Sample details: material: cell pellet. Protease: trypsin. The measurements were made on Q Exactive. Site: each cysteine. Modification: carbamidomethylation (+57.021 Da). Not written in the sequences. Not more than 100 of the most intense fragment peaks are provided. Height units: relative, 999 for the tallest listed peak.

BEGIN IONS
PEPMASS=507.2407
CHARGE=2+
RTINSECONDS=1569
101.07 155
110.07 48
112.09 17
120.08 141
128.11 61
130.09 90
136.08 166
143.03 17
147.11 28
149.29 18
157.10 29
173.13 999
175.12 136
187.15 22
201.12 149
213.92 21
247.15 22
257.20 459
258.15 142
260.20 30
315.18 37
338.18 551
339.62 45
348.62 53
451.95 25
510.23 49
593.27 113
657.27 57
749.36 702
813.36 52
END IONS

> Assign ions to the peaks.
112.09 -> imm. R-NH3; 136.08 -> imm. Y; 157.10 -> int(VG); 173.13 -> a2; 175.12 -> y1; 201.12 -> b2; 258.15 -> b3; 338.18 -> y2; 510.23 -> y4; 593.27 -> y5-CH4SO; 657.27 -> y5; 749.36 -> y7-CH4SO; 813.36 -> y7

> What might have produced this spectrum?
#1 TVGVM[Oxidation]GDYR (confidence 0.99)